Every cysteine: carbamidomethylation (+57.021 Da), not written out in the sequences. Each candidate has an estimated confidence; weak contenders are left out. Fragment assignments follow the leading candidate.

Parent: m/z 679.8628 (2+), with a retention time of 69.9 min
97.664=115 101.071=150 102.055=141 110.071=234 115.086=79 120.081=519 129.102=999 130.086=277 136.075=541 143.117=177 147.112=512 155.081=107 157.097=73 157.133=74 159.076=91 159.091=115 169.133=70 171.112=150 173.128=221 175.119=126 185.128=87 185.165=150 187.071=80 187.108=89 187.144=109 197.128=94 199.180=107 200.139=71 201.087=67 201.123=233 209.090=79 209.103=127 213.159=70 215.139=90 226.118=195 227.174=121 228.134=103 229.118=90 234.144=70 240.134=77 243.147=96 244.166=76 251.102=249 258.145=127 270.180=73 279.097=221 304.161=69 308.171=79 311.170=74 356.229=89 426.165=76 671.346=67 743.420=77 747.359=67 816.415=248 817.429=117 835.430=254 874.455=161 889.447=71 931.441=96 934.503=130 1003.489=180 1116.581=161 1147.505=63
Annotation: 147.112 [y1+ +K], 817.429 [y7+], 874.455 [y8+ +G], 1003.489 [y9+ +E], 1116.581 [y10+ +L], 243.147 [b2+ +NK], 356.229 [b3+ +L], 129.102 [y1-H2O+], 130.086 [y1-NH3+], 258.145 [y2-H2O+], 226.118 [b2-NH3+], 671.346 [precursor-NH3++], 102.055 [imm E]
Peptide call: NKLEGLEDALQ[+0.9840]K - 0.80

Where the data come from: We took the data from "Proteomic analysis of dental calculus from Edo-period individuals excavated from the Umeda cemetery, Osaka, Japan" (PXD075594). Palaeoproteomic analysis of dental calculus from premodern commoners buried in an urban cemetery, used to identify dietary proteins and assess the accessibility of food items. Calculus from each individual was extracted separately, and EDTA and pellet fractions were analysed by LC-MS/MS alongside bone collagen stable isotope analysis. Conditions of this sample: organism: Homo sapiens; material: dental calculus (archaeological). Proteolytic enzyme: trypsin. Fragmentation was carried out by HCD, with Q Exactive Plus as the instrument.